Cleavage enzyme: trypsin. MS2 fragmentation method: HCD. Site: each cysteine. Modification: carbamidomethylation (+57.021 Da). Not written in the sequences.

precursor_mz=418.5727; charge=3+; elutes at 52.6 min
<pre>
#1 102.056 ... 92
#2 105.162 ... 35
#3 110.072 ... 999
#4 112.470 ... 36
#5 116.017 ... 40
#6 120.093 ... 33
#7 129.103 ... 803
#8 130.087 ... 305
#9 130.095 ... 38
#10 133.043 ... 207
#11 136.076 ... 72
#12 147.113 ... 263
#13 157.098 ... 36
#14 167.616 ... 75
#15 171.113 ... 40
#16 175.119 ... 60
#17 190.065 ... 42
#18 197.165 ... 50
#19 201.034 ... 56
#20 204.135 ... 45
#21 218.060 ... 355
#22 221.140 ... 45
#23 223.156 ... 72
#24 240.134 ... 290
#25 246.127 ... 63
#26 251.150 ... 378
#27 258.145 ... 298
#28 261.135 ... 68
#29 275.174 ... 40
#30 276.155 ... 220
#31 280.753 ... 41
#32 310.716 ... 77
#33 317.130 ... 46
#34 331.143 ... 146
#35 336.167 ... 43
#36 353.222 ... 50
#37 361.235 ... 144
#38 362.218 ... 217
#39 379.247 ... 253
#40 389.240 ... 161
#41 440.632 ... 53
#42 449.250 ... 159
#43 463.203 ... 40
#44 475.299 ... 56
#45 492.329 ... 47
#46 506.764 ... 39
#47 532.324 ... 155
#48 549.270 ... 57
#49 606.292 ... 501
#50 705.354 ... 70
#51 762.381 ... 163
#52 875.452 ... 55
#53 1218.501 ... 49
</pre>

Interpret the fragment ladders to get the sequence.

Precursor at m/z 418.5727 and 3+, hence neutral mass 1252.696 Da.

y ladder from the C-terminus, baseline water + proton = 19.018:
y1 147.113: +128.095 = K
y2 276.155: +129.042 = E
y3 389.240: +113.085 = L/I
y4 549.270: +160.030 = C(+57.02)
y5 606.292: +57.022 = G
y6 705.354: +99.062 = V
y7 762.381: +57.027 = G
y8 875.452: +113.071 = L/I
Going from the last y ion to the whole peptide (MH+): 378.25 = residues left unassigned

Take a proton (1.007) as the start and read the b series from the N-terminus:
b(n) 379.247: +378.240 = residues left unassigned
b(n) 492.329: +113.082 = L/I

So far the sequence reads [gap 378.240]LGVGCLEK, with masses in place of the unread parts. Any L could be I.

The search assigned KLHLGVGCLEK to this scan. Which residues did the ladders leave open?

378.240 = KLH (calculated 378.238)
Its calculated mass is 1252.696 Da, and the precursor gives 1252.696.

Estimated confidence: 0.99
Peaks accounted for: imm(E) = 102.056, imm(H) = 110.072, y1-H2O = 129.103, y1-NH3 = 130.087, imm(C(cam)) = 133.043, y1 = 147.113, int(GV) = 157.098, int(LG) = 171.113, int(GC-CO) = 190.065, int(GC) = 218.060, int(LH-CO) = 223.156, int(LH) = 251.150, y2-H2O = 258.145, b5^2+ = 275.174, y2 = 276.155, int(VGC) = 317.130, int(GCL) = 331.143, b7^2+ = 353.222, b3-H2O = 361.235, b3-NH3 = 362.218, b3 = 379.247, y3 = 389.240, b4-NH3 = 475.299, b4 = 492.329, y9^2+ = 506.764, b5-NH3 = 532.324, y4 = 549.270, y5 = 606.292, y6 = 705.354, y7 = 762.381, y8 = 875.452